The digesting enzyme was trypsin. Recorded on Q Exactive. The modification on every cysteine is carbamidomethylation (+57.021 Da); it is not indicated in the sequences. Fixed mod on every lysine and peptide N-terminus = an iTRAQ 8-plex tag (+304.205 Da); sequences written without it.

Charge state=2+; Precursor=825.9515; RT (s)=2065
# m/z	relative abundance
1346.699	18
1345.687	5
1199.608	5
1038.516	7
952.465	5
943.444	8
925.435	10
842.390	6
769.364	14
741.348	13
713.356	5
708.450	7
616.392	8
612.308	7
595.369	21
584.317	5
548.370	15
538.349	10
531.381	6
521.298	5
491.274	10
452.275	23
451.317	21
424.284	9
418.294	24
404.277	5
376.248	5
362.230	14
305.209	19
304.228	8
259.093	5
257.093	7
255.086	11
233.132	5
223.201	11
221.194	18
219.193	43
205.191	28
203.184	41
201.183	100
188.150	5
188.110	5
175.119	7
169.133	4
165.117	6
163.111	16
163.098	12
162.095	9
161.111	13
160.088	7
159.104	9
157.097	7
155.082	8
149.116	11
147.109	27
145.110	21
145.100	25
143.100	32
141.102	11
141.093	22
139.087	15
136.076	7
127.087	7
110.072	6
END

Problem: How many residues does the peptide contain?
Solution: Its length is 9 residues.

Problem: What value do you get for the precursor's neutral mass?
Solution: Using (m/z − 1.00728) × 2, the mass is 1649.888 Da.

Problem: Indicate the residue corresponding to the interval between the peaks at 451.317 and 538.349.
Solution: It works out to 87.032, which fits serine (S) (residue mass 87.032).

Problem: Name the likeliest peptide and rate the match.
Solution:
1. FCETTIGSK [99%]

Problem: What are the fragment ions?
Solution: 305.21 intact tag; 424.28 a1+; 451.32 y1+; 452.28 b1+; 538.35 y2+; 584.32 a2+; 595.37 y3+; 612.31 b2+; 708.45 y4+; 713.36 a3+; 741.35 b3+; 842.39 b4+; 925.44 b5-H2O+; 943.44 b5+; 1038.52 b6-H2O+; 1199.61 y8+

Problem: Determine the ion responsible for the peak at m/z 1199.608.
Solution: The annotation at m/z 1199.608 is y8+, which stands for the last 8 residues (CETTIGSK), charge 1+.

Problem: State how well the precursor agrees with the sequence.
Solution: Referenced to the computed m/z of 825.9527, the error is -1.4 ppm.